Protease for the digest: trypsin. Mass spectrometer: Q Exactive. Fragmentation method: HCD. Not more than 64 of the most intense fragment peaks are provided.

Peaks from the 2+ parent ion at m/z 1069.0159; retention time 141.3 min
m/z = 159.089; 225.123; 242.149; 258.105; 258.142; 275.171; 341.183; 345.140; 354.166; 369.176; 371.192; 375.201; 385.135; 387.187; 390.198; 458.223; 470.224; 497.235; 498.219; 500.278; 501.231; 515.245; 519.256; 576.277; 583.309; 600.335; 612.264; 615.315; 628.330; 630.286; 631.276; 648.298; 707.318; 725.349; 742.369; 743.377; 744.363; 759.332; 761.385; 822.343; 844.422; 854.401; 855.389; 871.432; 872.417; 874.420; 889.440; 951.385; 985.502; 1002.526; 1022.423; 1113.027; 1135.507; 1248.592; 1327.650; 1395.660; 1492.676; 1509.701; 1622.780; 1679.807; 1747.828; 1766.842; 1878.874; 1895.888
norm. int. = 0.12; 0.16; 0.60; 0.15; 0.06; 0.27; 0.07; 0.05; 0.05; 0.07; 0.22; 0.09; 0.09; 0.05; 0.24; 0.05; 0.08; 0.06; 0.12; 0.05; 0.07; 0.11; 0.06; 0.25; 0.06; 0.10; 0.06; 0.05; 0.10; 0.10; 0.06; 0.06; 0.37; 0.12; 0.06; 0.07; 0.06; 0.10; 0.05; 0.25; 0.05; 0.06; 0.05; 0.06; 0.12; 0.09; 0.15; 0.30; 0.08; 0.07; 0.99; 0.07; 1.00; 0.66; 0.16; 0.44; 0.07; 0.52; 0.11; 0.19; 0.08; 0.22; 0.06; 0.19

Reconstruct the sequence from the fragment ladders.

Neutral precursor mass: 2136.017 Da, from m/z 1069.0159 at charge 2+.

y ladder from the C-terminus, baseline water + proton = 19.018:
y ion 275.171: +256.153 = a gap that fits K + Q (order open)
y ion 390.198: +115.027 = D
y ion 576.277: +186.079 = W
y ion 707.318: +131.041 = M
y ion 822.343: +115.025 = D
y ion 951.385: +129.042 = E
y ion 1022.423: +71.038 = A
y ion 1135.507: +113.084 = L/I
y ion 1248.592: +113.085 = L/I
y ion 1395.660: +147.068 = F
y ion 1509.701: +114.041 = N
y ion 1622.780: +113.079 = L/I
y ion 1679.807: +57.027 = G
y ion 1766.842: +87.035 = S
y ion 1895.888: +129.046 = E
From the end of the y ladder to the whole peptide (MH+): 241.14 = a gap that fits L/I + Q (order open)

The b-ion series, read from the N-terminus, with a start of 1.007 (one proton):
b2 242.149: +241.142 = a gap that fits L/I + Q (order open)
b3 371.192: +129.043 = E
b4 458.223: +87.031 = S
b5 515.245: +57.022 = G
b6 628.330: +113.085 = L/I
b7 742.369: +114.039 = N
b8 889.440: +147.071 = F
b9 1002.526: +113.086 = L/I
b ion 1747.828: +745.302 = residues left unassigned

Combined: [241.142]ESGLNFLLAEDMWD[256.153]. These steps give only the mass of each gap. I and L are not distinguished.

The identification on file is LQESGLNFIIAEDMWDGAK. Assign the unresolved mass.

241.142: LQ, 241.143 by calculation
256.153: GAK, 256.154 by calculation
Total: 2136.020 Da calculated, 2136.017 Da from the precursor.

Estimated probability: 99%
Peak annotations: 1135.507 is y(10)+ | 1022.423 is y(9)+ | 1248.592 is y(11)+ | 242.149 is b(2)+ | 1509.701 is y(13)+ | 1395.660 is y(12)+ | 707.318 is y(6)+ | 951.385 is y(8)+ | 275.171 is y(3)+ | 576.277 is y(5)+ | 822.343 is y(7)+ | 390.198 is y(4)+ | 1766.842 is y(16)+ | 371.192 is b(3)+ | 1679.807 is y(15)+ | 1895.888 is y(17)+ | 225.123 is b(2)-NH3+ | 889.440 is b(8)+ | 725.349 is b(7)-NH3+ | 872.417 is b(8)-NH3+ | 498.219 is b(5)-NH3+ | 159.089 is imm(W) | 515.245 is b(5)+ | 1622.780 is y(14)+ | 600.335 is a(6)+ | 628.330 is b(6)+ | 375.201 is internal-LNF | 1747.828 is b(15)+ | 985.502 is b(9)-NH3+ | 1002.526 is b(9)+ | 1492.676 is y(13)-NH3+ | 258.142 is y(3)-NH3+ | 742.369 is b(7)+ | 871.432 is b(8)-H2O+ | 497.235 is b(5)-H2O+ | 387.187 is internal-ESGL | 458.223 is b(4)+ | 354.166 is b(3)-NH3+ | 345.140 is internal-QES